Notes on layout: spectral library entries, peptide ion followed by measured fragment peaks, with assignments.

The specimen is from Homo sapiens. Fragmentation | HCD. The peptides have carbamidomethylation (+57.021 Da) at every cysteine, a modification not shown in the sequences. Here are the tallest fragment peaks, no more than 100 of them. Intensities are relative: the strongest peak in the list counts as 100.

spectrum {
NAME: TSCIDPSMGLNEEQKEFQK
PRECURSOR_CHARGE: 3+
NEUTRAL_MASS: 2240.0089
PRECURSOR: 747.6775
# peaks
- 101.071: 14 immonium Q
- 102.055: 11 immonium E
- 103.493: 3
- 104.053: 9 immonium M
- 105.066: 5
- 110.071: 15
- 116.017: 3
- 116.071: 10
- 117.102: 10
- 120.081: 23 immonium F
- 129.102: 36 y1-H2O
- 130.086: 13 y1-NH3
- 133.043: 97 immonium C(cam)
- 135.039: 3
- 136.076: 34
- 143.081: 15
- 147.113: 19 y1
- 161.092: 35 a2
- 167.081: 4 int. PS-H2O
- 171.076: 4 b2-H2O
- 175.118: 15
- 183.113: 4
- 185.091: 17 int. PS
- 189.087: 25 b2
- 199.179: 4
- 201.123: 5 int. ID-CO
- 204.086: 3
- 204.134: 4
- 211.107: 4
- 213.086: 5 int. DP
- 213.123: 4
- 223.107: 13
- 227.175: 4
- 228.134: 15 int. LN
- 229.118: 4 int. ID
- 240.097: 9 int. EQ-H2O
- 244.092: 5 int. NE
- 246.127: 45 int. CI-CO
- 248.069: 15 int. SC
- 251.102: 8
- 258.108: 15 int. EQ
- 258.143: 9 y2-NH3
- 274.121: 16 int. CI
- 275.170: 10 y2
- 282.108: 12 int. DPS-H2O
- 284.160: 4
- 300.119: 10 int. DPS
- 331.107: 26 b3-H2O
- 335.146: 4
- 343.198: 4
- 349.117: 20 b3
- 371.192: 5
- 389.149: 21 int. CID
- 422.238: 14 y3
- 434.210: 3
- 458.240: 4
- 460.225: 5 y7-NH3 2+
- 533.268: 3 y8 2+
- 551.279: 11 y4
- 573.309: 9
- 583.259: 3
- 601.266: 4
- 606.310: 3
- 666.808: 9
- 675.336: 11 y11 2+
- 677.354: 4
- 679.377: 4 y5
- 688.335: 4
- 692.343: 4
- 734.385: 7
- 740.845: 10 y12 2+
- 741.352: 10 y12 2+ 13C
- 742.327: 4
- 749.432: 18
- 752.393: 3
- 784.372: 12 y13 2+
- 784.864: 4
- 807.406: 5
- 823.889: 10 y14-H2O 2+
- 824.394: 18 y14-NH3 2+
- 832.899: 100 y14 2+
- 851.397: 11
- 881.900: 4 y15-NH3 2+
- 885.084: 3
- 890.416: 32 y15 2+
- 896.396: 5
- 920.442: 3
- 936.477: 9 y7
- 946.957: 4 y16 2+
- 947.448: 10
- 986.429: 4
- 1026.965: 5 y17 2+
- 1037.486: 4
- 1065.496: 5
- 1160.557: 4
- 1179.545: 14 y9
- 1245.560: 4
- 1332.614: 4
- 1349.654: 16 y11
- 1480.686: 4 y12
}
Match probability: 99%

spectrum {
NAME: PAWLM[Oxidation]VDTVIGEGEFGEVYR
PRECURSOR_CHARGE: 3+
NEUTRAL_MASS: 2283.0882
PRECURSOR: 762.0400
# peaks
- 119.050: 8
- 120.082: 20 immonium F
- 130.051: 2
- 132.102: 9
- 136.076: 94 immonium Y
- 141.066: 8
- 158.093: 2 y1-NH3
- 159.077: 4 int. GE-CO
- 169.062: 2 int. GE-H2O
- 170.045: 11
- 171.113: 5 int. IG
- 173.129: 9 int. TV-CO
- 175.120: 20 y1
- 183.150: 11
- 187.072: 41 int. GE
- 197.130: 17
- 199.072: 3
- 201.125: 3 int. TV
- 211.144: 19
- 225.124: 2
- 227.066: 2
- 243.135: 79
- 244.094: 14 int. GEG
- 261.146: 9
- 262.120: 2
- 265.120: 17
- 276.088: 4
- 277.156: 3
- 281.684: 2
- 288.204: 2
- 293.114: 66
- 298.106: 3
- 298.142: 2
- 300.157: 11 int. IGE
- 321.157: 3 y2-NH3
- 334.141: 7 int. GEF
- 338.183: 35 y2
- 345.142: 4
- 346.214: 3
- 355.133: 2
- 355.179: 8 b3
- 357.180: 3 int. IGEG
- 362.138: 2 int. M[Oxidation]VD
- 373.138: 10 int. GEGE
- 374.210: 15
- 384.178: 2
- 386.052: 2
- 391.239: 8
- 406.200: 8
- 416.263: 10
- 424.209: 16
- 435.236: 14
- 437.251: 29 y3
- 438.260: 4
- 468.263: 3 b4
- 486.222: 9
- 494.253: 4
- 494.764: 2
- 503.252: 33
- 506.264: 12
- 550.799: 3
- 566.294: 22 y4
- 586.367: 19
- 587.288: 4
- 615.300: 15 b5
- 616.335: 3
- 619.349: 3
- 623.317: 89 y5
- 634.349: 35
- 680.307: 4
- 685.441: 7
- 714.360: 16 b6
- 722.354: 3
- 743.392: 18
- 765.393: 3 b7-CH4SO
- 770.388: 67 y6
- 777.365: 3 y14-NH3 2+
- 800.471: 4
- 829.389: 19 b7
- 862.456: 5
- 890.446: 100
- 899.436: 17 y7
- 912.434: 24 b8-H2O
- 930.438: 21 b8
- 956.452: 45 y8
- 984.495: 3
- 1011.497: 29 b9-H2O
- 1014.507: 3
- 1029.511: 39 b9
- 1085.488: 11 y9
- 1086.511: 4
- 1100.586: 95
- 1124.569: 3 b10-H2O
- 1142.521: 44 y10
- 1144.568: 4
- 1255.601: 4 y11
- 1256.618: 8
- 1263.657: 19
- 1392.704: 4
- 1514.691: 3
}
Match probability: 99%

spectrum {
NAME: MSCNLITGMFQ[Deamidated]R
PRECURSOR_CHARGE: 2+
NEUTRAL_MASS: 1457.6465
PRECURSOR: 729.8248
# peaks
- 183.150: 2
- 185.165: 6
- 191.085: 5 a2
- 199.180: 2
- 201.123: 4
- 213.160: 11
- 214.118: 3
- 219.080: 5 b2
- 228.134: 3 int. NL
- 230.060: 3 int. SC-H2O
- 248.070: 8 int. SC
- 256.166: 13
- 258.054: 3
- 270.091: 3
- 275.081: 12 int. CN
- 276.063: 5
- 295.166: 5
- 304.162: 2 y2
- 312.178: 6
- 326.244: 4
- 343.162: 2
- 361.100: 15 b3-H2O
- 362.112: 9 int. SCN
- 363.095: 5
- 379.111: 4 b3
- 388.165: 12 int. CNL
- 389.151: 3
- 402.145: 4
- 434.204: 3 y3-NH3
- 447.205: 4
- 448.131: 3
- 450.245: 3
- 451.230: 9 y3
- 456.229: 5
- 457.186: 3
- 475.199: 10 int. SCNL
- 476.126: 7 b4-NH3
- 476.188: 3
- 493.153: 7 b4
- 494.138: 6
- 513.212: 3
- 517.740: 3
- 528.253: 5
- 543.261: 3
- 561.214: 8
- 578.242: 5 a5
- 579.232: 4
- 581.283: 3
- 582.269: 5 y4
- 589.207: 8 b5-NH3
- 602.291: 3
- 606.237: 14 b5
- 607.231: 4
- 638.308: 13
- 639.293: 37 y5
- 651.827: 4
- 657.847: 3
- 674.297: 4
- 675.321: 13
- 696.315: 3
- 721.353: 2
- 722.326: 4 y6-H2O
- 723.313: 2 y6-NH3
- 739.355: 33
- 740.340: 100 y6
- 774.390: 7
- 809.400: 2
- 835.420: 5 y7-H2O
- 845.498: 4
- 852.438: 21
- 853.424: 92 y7
- 861.420: 6
- 863.406: 4
- 934.476: 3
- 951.432: 3
- 965.527: 8
- 966.509: 30 y8
- 975.463: 11
- 976.481: 5
- 1001.525: 4
- 1002.528: 4
- 1021.517: 9
- 1034.470: 5
- 1052.488: 2
- 1063.527: 4 y9-NH3
- 1073.469: 3
- 1080.550: 34 y9
- 1086.527: 2
- 1090.484: 22
- 1134.593: 3
- 1147.550: 3
- 1165.581: 4
- 1186.551: 2
- 1203.575: 15
- 1223.560: 5 y10-NH3
- 1240.587: 14 y10
- 1302.648: 4
- 1310.600: 3
- 1327.613: 8 y11
- 1338.575: 6
}
Match probability: 90%